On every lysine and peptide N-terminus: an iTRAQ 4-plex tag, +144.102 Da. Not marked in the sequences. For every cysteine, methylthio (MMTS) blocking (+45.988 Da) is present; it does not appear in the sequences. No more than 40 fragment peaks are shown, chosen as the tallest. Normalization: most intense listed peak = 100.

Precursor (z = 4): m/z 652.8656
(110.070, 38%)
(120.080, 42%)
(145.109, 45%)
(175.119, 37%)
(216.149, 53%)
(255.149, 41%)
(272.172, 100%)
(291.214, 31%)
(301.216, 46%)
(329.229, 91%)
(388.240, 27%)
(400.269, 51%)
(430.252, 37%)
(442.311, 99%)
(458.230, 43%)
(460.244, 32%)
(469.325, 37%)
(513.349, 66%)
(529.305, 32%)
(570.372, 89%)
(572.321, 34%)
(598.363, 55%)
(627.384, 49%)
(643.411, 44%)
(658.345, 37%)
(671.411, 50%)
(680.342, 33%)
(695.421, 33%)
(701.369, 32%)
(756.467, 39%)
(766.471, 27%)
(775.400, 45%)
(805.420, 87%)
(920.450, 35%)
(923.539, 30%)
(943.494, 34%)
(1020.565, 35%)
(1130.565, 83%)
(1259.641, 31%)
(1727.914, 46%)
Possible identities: {"ALLAGTIPPVKEPIDFSIGEPR": "99%"}
Mods: only the fixed ones
Elemental formula: C115[13C]6H198N28[15N]2O33
Calculated monoisotopic mass: 2607.4880 Da
Intensity explained: 63%
Bonds covered: 15 of 21
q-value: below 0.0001
Taxon: Acidithiobacillus ferrooxidans
Matched peaks: y2 272.172 | b3 442.311 | b2 329.229 | b5 570.372 | y7 805.420 | y10 1130.565 | b4 513.349 | int(PVKE) 598.363 | b1 216.149 | b6 671.411 | y14 1727.914 | tag ion 145.109 | y4 458.230 | F immonium 120.080 | y2-NH3 255.149 | int(PVK) 469.325 | y6 658.345 | y1 175.119 | y8 920.450 | int(PPVKE) 695.421 | y11 1259.641

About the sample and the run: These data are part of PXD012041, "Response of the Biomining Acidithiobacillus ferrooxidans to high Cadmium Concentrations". The sample is from Acidithiobacillus ferrooxidans ATCC 53993. Conditions of this sample: strain: ATCC 53993; material: cells; itraq mix: control (114), adapted to 100 mM CdSO4 (115), 60 min shock in 75 mM CdSO4 (116). Enzymatic digestion was performed using trypsin. Instrument: TripleTOF 5600.